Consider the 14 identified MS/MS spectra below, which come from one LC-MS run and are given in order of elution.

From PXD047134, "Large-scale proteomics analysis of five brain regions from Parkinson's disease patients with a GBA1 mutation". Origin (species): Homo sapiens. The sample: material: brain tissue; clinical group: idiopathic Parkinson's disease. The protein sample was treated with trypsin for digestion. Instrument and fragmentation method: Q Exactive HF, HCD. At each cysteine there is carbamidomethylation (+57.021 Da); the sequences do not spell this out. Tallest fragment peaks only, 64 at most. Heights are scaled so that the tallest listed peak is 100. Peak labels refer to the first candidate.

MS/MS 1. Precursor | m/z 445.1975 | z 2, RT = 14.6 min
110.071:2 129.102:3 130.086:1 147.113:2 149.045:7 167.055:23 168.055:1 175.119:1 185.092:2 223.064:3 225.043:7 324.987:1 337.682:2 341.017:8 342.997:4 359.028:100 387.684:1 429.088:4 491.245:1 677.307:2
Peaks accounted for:
129.102  y1-H2O
147.113  y1
185.092  a2
677.307  y7
491.245  y5
130.086  y1-NH3
387.684  y8++
Interpretation: DPDAGEGTK
Assignment confidence: 0.90
Calculated mass: 888.3825 Da
From protein: DmX-like protein 2 (DMXL2, Q8TDJ6)
Order not fixed by the main ion series: D3-A4, G5-T8

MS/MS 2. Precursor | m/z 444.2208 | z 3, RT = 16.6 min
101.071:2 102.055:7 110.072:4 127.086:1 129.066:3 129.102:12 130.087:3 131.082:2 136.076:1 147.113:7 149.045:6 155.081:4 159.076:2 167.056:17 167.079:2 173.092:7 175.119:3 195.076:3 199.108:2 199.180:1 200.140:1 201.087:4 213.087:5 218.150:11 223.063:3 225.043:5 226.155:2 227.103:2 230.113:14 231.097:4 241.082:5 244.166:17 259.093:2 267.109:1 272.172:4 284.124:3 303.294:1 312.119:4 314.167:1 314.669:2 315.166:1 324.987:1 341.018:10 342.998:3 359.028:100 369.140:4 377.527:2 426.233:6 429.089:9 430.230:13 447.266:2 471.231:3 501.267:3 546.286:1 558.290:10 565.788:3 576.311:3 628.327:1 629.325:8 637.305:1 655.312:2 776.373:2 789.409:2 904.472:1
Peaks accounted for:
129.102  y1-H2O
218.150  y2
173.092  a2
102.055  E immonium
147.113  y1
201.087  b2
565.788  y11++
130.087  y1-NH3
377.527  y11+++
776.373  y8
200.140  y2-H2O
546.286  y6
904.472  y9
Interpretation: AEPEKTEGAAEAK
Assignment confidence: 0.90
Calculated mass: 1329.6412 Da
From protein: Brain acid soluble protein 1 (BASP1, P80723)
Order not fixed by the main ion series: A1-E2, P3-E4, T6-E7, G8-E11

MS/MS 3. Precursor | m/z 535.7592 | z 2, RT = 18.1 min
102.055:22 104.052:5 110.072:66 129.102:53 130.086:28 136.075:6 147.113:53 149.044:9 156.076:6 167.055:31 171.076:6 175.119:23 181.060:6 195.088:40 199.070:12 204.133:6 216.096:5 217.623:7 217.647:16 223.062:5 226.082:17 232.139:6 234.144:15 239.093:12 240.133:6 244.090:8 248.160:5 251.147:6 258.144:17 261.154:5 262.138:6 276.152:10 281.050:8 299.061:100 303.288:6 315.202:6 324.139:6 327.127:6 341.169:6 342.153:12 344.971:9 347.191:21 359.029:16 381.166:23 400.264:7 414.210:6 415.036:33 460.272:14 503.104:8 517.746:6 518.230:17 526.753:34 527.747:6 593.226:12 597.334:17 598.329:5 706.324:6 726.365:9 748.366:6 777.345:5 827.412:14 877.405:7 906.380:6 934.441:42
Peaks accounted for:
110.072  H immonium
129.102  y1-H2O
147.113  y1
526.753  p-H2O++
130.086  y1-NH3
102.055  a1
347.191  y3
597.334  y5
226.082  b2-H2O
258.144  y2-H2O
827.412  y7
460.272  y4
593.226  b5-H2O
276.152  y2
726.365  y6
244.090  b2
327.127  b3-H2O
706.324  b6-H2O
414.210  y7++
906.380  b8-H2O
777.345  b7-H2O
216.096  a2
Interpretation: ENTEHLAEK
Assignment confidence: 0.99
Calculated mass: 1069.5040 Da
From protein: Centrosomal protein of 170 kDa protein B (CEP170B, Q9Y4F5)
Order not fixed by the main ion series: E1-N2

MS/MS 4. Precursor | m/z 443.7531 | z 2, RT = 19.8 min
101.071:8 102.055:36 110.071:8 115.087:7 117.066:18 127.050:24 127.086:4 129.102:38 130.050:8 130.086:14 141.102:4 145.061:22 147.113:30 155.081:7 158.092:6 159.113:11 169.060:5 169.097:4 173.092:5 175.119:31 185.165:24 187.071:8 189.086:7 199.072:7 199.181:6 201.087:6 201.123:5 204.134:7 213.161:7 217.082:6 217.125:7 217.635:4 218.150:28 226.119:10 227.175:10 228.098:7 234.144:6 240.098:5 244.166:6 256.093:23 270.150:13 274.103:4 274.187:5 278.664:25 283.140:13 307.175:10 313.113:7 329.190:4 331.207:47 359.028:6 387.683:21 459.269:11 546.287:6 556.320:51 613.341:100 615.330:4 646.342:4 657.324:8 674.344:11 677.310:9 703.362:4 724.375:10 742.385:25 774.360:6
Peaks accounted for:
129.102  y1-H2O
102.055  E immonium
147.113  y1
218.150  y2
185.165  a2
130.086  y1-NH3
674.344  y6
101.071  Q immonium
657.324  y6-NH3
213.161  b2
546.287  y5
201.123  y2-NH3
Interpretation: VIQEAQAK
Assignment confidence: 0.99
Calculated mass: 885.4920 Da
From protein: Transmembrane 6 superfamily member 1 (TM6SF1, Q9BZW5)
Order not fixed by the main ion series: V1-I2, E4-Q6

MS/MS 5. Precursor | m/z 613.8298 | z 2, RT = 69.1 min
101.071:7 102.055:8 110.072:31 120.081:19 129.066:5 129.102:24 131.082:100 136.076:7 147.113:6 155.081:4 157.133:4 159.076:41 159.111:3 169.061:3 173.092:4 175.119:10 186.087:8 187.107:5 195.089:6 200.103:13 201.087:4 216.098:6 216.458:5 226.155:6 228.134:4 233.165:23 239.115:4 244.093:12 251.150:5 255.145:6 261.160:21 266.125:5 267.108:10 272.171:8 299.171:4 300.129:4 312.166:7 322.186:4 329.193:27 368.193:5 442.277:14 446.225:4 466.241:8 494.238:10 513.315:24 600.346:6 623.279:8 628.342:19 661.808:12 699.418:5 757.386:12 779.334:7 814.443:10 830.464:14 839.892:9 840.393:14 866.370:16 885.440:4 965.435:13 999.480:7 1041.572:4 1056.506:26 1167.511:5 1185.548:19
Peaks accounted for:
814.443  y7
175.119  y1
186.087  b2
272.171  y2
101.071  Q immonium
600.346  y5
255.145  y2-NH3
699.418  y6
1041.572  y9
300.129  b3
169.061  b2-NH3
Interpretation: GQNLDVVQTPR
Assignment confidence: 0.90
Calculated mass: 1225.6415 Da
From protein: Plexin-B1 (PLXNB1, O43157)
Order not fixed by the main ion series: G1-Q2, V7-T9
Likely also present: SAGDALHEGGGGAEDALGPR, charge 3, m/z 612.95; its peaks: b2 159.076, b3 216.098, y3 329.193, y4 442.277, y5 513.315, y6 628.342, y7 757.386, y9 885.440, y11 999.480, y12 1056.506, y13 1185.548

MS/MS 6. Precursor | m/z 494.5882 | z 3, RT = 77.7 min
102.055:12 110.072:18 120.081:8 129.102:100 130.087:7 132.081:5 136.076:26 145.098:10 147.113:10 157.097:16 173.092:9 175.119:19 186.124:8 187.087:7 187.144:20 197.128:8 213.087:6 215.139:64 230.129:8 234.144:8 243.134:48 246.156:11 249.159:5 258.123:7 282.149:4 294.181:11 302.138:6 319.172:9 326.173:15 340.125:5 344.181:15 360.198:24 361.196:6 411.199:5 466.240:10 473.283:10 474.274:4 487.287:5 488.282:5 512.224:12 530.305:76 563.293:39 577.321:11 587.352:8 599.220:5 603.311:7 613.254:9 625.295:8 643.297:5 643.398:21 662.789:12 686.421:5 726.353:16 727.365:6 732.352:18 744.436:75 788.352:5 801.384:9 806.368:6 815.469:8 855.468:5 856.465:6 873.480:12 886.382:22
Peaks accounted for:
129.102  y1-H2O
215.139  a2
243.134  b2
136.076  Y immonium
344.181  int ETL
326.173  int ETL-H2O
102.055  a1
577.321  y5
147.113  y1
234.144  y2
625.295  b5-H2O
130.087  y1-NH3
806.368  b6
788.352  b6-H2O
643.297  b5
Interpretation: EIRDEYVETLSK
Assignment confidence: 0.99
Calculated mass: 1480.7409 Da
From protein: Vacuolar protein sorting-associated protein 52 homolog (VPS52, Q8N1B4)
Order not fixed by the main ion series: E1-I2, R3-E5, E8-L10
Likely also present: GVVSDHCYPFSGR, charge 3, m/z 494.23; its peaks: b2 157.097, y1 175.119, y3 319.172, y4 466.240, y5 563.293, y6 726.353, y7 886.382

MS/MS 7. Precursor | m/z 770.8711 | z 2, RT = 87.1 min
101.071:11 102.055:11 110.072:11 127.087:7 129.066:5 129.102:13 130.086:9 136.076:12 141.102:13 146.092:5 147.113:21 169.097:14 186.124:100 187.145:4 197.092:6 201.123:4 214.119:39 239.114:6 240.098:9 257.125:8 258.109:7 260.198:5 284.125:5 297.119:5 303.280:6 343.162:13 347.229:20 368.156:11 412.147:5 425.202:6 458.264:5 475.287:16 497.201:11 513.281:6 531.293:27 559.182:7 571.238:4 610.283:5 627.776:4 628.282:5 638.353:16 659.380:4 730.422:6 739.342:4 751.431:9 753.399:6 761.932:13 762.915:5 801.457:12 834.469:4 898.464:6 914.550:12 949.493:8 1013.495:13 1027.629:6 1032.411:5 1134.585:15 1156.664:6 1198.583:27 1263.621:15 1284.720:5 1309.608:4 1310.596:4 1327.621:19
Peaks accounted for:
186.124  a2
214.119  b2
1198.583  y10
147.113  y1
347.229  y3
1327.621  y11
475.287  y4
638.353  y5
1263.621  y11-CH4SO
1134.585  y10-CH4SO
1013.495  y8
129.102  y1-H2O
343.162  b3
136.076  Y immonium
102.055  E immonium
101.071  Q immonium
751.431  y6
130.086  y1-NH3
949.493  y8-CH4SO
898.464  y7
197.092  b2-NH3
260.198  y2
458.264  y4-NH3
1310.596  y11-NH3
834.469  y7-CH4SO
201.123  int SL
1309.608  y11-H2O
Interpretation: NVEGQDM(+15.99)LYQSLK
Assignment confidence: 0.99
Calculated mass: 1539.7239 Da
Order not fixed by the main ion series: N1-V2, G4-Q5
Likely also present: QQQEILAAKPWTK, charge 2, m/z 770.93; its peaks: b2 257.125, y4 531.293, y6 730.422, y7 801.457, y8 914.550, y9 1027.629, y10 1156.664

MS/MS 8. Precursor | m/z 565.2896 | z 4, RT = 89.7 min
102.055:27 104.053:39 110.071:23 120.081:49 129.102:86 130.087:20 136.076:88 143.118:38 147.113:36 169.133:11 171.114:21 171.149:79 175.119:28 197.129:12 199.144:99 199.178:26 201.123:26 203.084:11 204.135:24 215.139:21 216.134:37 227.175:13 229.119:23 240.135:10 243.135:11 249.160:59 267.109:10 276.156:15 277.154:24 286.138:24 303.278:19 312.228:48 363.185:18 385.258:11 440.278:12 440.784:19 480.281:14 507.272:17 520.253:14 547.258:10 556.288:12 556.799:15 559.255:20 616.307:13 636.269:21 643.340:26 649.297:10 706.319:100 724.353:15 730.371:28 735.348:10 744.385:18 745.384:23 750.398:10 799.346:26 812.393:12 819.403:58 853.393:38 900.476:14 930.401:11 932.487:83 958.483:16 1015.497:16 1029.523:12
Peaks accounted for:
104.053  M immonium
216.134  b2
175.119  y1
102.055  E immonium
643.340  b12++
110.071  H immonium
636.269  y6
559.255  y11++
735.348  y7
Interpretation: KSLDKDPMLLSGTHVMEGSGR
Assignment confidence: 0.90
Calculated mass: 2257.1195 Da
From protein: Plasma membrane calcium-transporting ATPase 4 (ATP2B4, P23634)
Order not fixed by the main ion series: K1-S2, L3-L10, S11-G12, T13-H14, M16-G20

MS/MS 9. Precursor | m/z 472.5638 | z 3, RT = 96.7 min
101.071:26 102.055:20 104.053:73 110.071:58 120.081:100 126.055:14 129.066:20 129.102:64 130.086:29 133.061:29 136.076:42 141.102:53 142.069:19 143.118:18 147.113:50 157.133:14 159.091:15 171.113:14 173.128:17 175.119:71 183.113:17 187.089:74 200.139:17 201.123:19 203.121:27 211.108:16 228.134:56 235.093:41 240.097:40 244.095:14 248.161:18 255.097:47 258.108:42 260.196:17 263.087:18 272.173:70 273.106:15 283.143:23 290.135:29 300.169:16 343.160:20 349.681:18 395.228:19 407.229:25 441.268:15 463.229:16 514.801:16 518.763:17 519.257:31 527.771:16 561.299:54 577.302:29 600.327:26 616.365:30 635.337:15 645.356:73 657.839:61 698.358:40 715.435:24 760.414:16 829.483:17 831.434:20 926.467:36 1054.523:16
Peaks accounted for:
104.053  M immonium
175.119  y1
110.071  H immonium
561.299  y5
235.093  a2
698.358  y6
926.467  y8
519.257  y9-NH3++
577.302  y10++
101.071  Q immonium
343.160  int VQD
263.087  b2
349.681  y6++
518.763  y9-H2O++
527.771  y9++
1054.523  y9
Interpretation: MMVQDLHSALDR
Assignment confidence: 0.99
Calculated mass: 1414.6697 Da
From protein: Phosphatidylinositol 4-kinase alpha (PI4KA, P42356)
Order not fixed by the main ion series: D5-L6, S8-D11

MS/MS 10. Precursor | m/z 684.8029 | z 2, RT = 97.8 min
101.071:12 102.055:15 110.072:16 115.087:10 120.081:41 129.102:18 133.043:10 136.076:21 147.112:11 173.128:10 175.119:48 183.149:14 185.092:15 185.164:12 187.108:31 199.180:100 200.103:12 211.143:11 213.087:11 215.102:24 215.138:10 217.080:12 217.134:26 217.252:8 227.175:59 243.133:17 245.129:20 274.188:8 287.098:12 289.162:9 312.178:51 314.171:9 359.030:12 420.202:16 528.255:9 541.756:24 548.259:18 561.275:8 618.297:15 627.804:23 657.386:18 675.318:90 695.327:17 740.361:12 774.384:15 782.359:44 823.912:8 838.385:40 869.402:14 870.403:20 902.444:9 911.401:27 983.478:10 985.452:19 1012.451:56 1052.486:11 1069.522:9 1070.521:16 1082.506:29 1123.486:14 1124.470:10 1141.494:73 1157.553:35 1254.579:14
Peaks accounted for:
675.318  y5
312.178  y2
175.119  y1
120.081  F immonium
838.385  y6
1082.506  y8
541.756  y8++
136.076  Y immonium
985.452  y7
110.072  H immonium
287.098  b3
528.255  y4
Interpretation: DGNPFYFTDHR
Assignment confidence: 0.99
Calculated mass: 1367.5895 Da
From protein: Neural cell adhesion molecule L1-like protein (CHL1, O00533)
Order not fixed by the main ion series: D1-N3, T8-D9
Likely also present: LLETESFQMNR, charge 2, m/z 684.33; its peaks: b2 227.175, y2 289.162, y3 420.202, y4 548.259, y5 695.327, y6 782.359, y7 911.401, y8 1012.451, y9 1141.494, y10 1254.579

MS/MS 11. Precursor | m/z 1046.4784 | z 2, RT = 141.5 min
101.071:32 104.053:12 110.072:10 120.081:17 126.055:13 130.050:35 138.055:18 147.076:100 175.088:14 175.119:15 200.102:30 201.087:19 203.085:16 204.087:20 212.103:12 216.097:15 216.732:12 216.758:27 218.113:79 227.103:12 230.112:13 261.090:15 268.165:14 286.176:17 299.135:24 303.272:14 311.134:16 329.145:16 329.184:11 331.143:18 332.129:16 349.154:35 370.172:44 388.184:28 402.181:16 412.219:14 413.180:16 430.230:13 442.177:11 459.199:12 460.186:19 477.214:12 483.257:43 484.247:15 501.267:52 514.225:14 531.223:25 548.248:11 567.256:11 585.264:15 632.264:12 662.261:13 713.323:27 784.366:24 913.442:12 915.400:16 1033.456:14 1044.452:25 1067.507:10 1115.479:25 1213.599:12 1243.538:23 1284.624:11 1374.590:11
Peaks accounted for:
147.076  y1
218.113  y2
501.267  b5
483.257  b5-H2O
349.154  y3
130.050  y1-NH3
101.071  Q immonium
200.102  y2-H2O
388.184  int SQTA
713.323  int PEWTAQ
531.223  y5-NH3
460.186  y4-NH3
201.087  y2-NH3
331.143  y3-H2O
402.181  int AQAM
413.180  int PEW
203.085  int AM
332.129  y3-NH3
311.134  int EAQ-H2O
329.145  int EAQ
216.097  int SQ
261.090  int ME
585.264  int PEWTA
412.219  b4-H2O
175.088  int AM-CO
430.230  b4
230.112  int QT
104.053  M immonium
212.103  int QT-H2O
913.442  b8
477.214  y4
227.103  int PE
459.199  y4-H2O
329.184  b3
548.248  y5
1284.624  b12
1067.507  b10-H2O
Interpretation: ISQTAPEWTAQAMEAQMAQ
Assignment confidence: 0.99
Calculated mass: 2090.9401 Da
From protein: COP9 signalosome complex subunit 4 (COPS4, Q9BT78)
Order not fixed by the main ion series: I1-Q3, P6-W8, T9-A12, M13-E14

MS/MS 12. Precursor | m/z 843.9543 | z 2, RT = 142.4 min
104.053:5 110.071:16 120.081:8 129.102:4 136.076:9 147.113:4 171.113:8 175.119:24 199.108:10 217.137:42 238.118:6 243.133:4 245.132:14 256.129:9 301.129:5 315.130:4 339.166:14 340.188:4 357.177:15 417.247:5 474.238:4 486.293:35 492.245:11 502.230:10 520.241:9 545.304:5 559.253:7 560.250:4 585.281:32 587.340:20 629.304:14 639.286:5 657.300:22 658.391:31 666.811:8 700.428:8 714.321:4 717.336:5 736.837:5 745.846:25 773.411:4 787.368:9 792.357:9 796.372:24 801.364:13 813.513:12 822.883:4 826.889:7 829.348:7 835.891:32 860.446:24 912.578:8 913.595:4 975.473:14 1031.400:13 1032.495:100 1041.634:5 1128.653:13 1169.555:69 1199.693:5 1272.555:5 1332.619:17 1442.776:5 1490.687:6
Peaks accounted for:
217.137  a2
486.293  y4
587.340  y5
357.177  int IEN
339.166  int IEN-H2O
245.132  b2
1128.653  y10
813.513  y7
700.428  y6
912.578  y8
559.253  b5
1199.693  y11
1041.634  y9
1442.776  y13
104.053  M immonium
129.102  y1-H2O
147.113  y1
315.130  int ENA
340.188  int PLE
Interpretation: MIENASEVLITPLEK
Assignment confidence: 0.99
Calculated mass: 1685.8910 Da
From protein: Rho GTPase-activating protein 26 (ARHGAP26, Q9UNA1)
Order not fixed by the main ion series: M1-I2, E3-N4, P12-E14

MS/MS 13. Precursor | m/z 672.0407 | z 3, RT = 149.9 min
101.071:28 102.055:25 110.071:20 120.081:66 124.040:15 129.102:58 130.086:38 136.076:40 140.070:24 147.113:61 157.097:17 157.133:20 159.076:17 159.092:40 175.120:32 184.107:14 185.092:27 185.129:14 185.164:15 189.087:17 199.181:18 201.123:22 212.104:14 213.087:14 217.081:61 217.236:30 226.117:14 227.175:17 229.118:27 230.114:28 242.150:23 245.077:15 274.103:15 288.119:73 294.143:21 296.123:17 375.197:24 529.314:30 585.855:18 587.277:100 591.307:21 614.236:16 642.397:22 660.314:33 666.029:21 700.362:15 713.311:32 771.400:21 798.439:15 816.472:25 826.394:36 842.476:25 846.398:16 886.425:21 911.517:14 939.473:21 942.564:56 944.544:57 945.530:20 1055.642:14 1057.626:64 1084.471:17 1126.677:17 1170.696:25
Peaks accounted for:
1057.626  y9
147.113  y1
129.102  y1-H2O
944.544  y8
130.086  y1-NH3
826.394  b8-H2O
713.311  b7-H2O
529.314  y9++
101.071  a1
230.114  b2
816.472  y7
1170.696  y10
842.476  y15++
102.055  E immonium
642.397  y11++
939.473  b9-H2O
666.029  p-H2O+++
585.855  y10++
614.236  b6-H2O
274.103  int TGD
213.087  b2-NH3
212.104  b2-H2O
Interpretation: QTTGDEVLIIQDKLEAIK
Assignment confidence: 0.90
Calculated mass: 2013.0994 Da
From protein: Dystonin (DST, Q03001)
Order not fixed by the main ion series: Q1-T2, G4-V7, D12-I17
Likely also present: GVLTGPEYEALDALPDAER, charge 3, m/z 672.67; its peaks: b2 157.097, y1 175.120, y3 375.197, y5 587.277, y6 700.362, y7 771.400, y8 886.425

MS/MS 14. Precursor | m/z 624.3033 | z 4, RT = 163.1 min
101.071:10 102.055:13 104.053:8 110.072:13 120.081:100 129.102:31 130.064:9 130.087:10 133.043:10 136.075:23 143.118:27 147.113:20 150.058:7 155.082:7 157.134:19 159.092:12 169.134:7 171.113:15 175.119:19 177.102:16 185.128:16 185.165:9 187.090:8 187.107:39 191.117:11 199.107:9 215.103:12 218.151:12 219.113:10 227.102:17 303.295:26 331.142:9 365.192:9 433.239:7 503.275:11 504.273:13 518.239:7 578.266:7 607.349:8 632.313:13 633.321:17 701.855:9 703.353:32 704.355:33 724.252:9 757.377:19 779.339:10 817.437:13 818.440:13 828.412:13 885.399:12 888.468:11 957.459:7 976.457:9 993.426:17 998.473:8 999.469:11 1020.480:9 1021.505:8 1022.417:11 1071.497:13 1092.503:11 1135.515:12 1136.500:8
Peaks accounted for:
120.081  F immonium
187.107  a2
703.353  b12-H2O++
129.102  y1-H2O
147.113  y1
757.377  y7
993.426  b8
110.072  H immonium
1071.497  y10
828.412  y8
102.055  E immonium
215.103  b2
159.092  W immonium
1092.503  b9
130.087  y1-NH3
701.855  y13++
957.459  y9
Interpretation: DVDKWSFDVFALNEASGEHSLK
Assignment confidence: 0.90
Calculated mass: 2493.1812 Da
From protein: Dual specificity calcium/calmodulin-dependent 3',5'-cyclic nucleotide phosphodiesterase 1A (PDE1A, P54750)
Order not fixed by the main ion series: D1-V2, D3-D8, F10-L12, S16-L21